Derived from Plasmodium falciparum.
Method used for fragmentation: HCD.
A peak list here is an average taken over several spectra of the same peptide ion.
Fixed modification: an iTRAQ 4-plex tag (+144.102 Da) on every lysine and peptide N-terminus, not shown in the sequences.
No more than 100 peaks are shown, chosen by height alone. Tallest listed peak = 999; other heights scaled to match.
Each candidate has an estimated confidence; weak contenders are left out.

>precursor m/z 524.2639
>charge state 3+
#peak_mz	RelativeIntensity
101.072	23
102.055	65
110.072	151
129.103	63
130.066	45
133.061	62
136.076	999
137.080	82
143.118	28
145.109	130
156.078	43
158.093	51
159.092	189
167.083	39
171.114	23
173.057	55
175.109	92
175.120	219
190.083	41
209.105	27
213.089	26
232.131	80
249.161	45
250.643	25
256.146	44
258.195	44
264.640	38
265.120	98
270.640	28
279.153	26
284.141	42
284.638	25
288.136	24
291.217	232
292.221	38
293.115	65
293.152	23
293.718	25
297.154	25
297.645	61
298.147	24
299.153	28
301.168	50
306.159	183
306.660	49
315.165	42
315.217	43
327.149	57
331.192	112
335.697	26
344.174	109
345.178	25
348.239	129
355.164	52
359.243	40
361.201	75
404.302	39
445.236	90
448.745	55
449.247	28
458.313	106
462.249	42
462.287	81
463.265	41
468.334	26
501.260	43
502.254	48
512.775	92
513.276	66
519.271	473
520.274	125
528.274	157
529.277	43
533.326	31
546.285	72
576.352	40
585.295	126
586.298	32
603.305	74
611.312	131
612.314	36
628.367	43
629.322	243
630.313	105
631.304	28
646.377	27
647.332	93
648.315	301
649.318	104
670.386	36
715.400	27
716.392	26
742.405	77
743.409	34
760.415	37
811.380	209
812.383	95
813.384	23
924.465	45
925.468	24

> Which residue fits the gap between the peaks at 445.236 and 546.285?
It works out to 101.049, which fits threonine (T) (residue mass 101.048).

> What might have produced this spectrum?
WNTTLYEGTWR (high, 99%)

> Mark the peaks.
175.120 is y1; 361.201 is y2; 462.249 is y3; 519.271 is y4; 648.315 is y5; 811.380 is y6; 924.465 is y7; 331.192 is b1; 445.236 is b2; 546.285 is b3; 647.332 is b4; 760.415 is b5; 158.093 is y1-NH3; 344.174 is y2-NH3; 501.260 is y4-H2O; 528.274 is b3-H2O; 629.322 is b4-H2O; 630.313 is b4-NH3; 742.405 is b5-H2O; 265.120 is int(YE-CO); 288.136 is int(TW); 293.115 is int(YE); 102.055 is Imm-E; 136.076 is Imm-Y; 159.092 is Imm-W; 145.109 is tag ion; 137.080 is Imm-Y isotope; 345.178 is y2-NH3 isotope; 520.274 is y4 isotope; 529.277 is b3-H2O isotope; 649.318 is y5 isotope; 743.409 is b5-H2O isotope; 812.383 is y6 isotope; 813.384 is y6 2nd isotope; 925.468 is y7 isotope

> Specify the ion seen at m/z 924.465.
The ion observed at m/z 924.465 is y7. It represents the last 7 residues (LYEGTWR), charge 1+.

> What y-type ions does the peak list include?
y1, y2, y3, y4, y5, y6 and y7.

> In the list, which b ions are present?
b1, b2, b3, b4 and b5.